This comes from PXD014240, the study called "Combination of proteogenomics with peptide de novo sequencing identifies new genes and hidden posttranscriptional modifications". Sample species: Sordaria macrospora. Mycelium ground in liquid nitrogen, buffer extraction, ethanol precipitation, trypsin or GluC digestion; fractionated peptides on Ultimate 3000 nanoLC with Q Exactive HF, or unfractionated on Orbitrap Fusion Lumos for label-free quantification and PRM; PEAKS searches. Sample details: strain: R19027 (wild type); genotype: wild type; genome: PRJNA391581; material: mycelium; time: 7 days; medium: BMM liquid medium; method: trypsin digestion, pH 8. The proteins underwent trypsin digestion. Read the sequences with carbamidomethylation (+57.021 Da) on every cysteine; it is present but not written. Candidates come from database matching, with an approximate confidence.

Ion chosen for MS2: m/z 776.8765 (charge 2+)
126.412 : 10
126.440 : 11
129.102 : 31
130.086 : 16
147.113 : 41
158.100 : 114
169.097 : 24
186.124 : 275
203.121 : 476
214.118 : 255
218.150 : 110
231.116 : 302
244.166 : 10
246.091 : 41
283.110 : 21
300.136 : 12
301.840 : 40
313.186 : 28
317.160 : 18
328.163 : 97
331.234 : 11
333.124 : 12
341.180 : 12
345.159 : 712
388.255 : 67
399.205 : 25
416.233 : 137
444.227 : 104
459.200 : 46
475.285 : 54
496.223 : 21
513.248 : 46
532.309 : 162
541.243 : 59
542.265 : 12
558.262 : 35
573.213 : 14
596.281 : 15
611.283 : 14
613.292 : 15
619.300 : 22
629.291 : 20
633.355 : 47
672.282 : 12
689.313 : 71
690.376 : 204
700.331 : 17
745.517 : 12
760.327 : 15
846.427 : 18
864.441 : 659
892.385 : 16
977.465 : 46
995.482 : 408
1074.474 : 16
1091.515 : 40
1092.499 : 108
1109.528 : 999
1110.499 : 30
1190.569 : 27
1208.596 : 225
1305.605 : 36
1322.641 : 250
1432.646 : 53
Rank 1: MVNVNMSSGTGSGIAK
Reliability: near certain
Alternative assignments: nothing close
Mods: none
Chemical formula: C62H109N19O23S2
Calculated monoisotopic mass: 1551.7385 Da
Precursor error: -0.0 ppm
Matched intensity: 90%
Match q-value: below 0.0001
Source protein: F-actin-capping protein subunit alpha (SMACR_06334, A0A8S8ZZZ7)
Species: Sordaria macrospora
Measured neutral mass: 1551.738 Da
Ion assignments: [(147.113, "y1"), (218.150, "y2"), (331.234, "y3"), (388.255, "y4"), (475.285, "y5"), (532.309, "y6"), (633.355, "y7"), (690.376, "y8"), (864.441, "y10"), (995.482, "y11"), (1109.528, "y12"), (1208.596, "y13"), (1322.641, "y14"), (231.116, "b2"), (345.159, "b3"), (444.227, "b4"), (689.313, "b6"), (129.102, "y1-H2O"), (130.086, "y1-NH3"), (846.427, "y10-H2O"), (977.465, "y11-H2O"), (1091.515, "y12-H2O"), (1092.499, "y12-NH3"), (596.281, "y13-NH3 2+"), (1305.605, "y14-NH3"), (541.243, "b5-NH3"), (672.282, "b6-NH3"), (203.121, "a2"), (317.160, "a3"), (416.233, "a4"), (186.124, "VN-CO internal"), (214.118, "VN internal"), (246.091, "NM internal"), (313.186, "VNV internal"), (328.163, "NVN internal"), (333.124, "NMS internal"), (459.200, "NVNM internal")]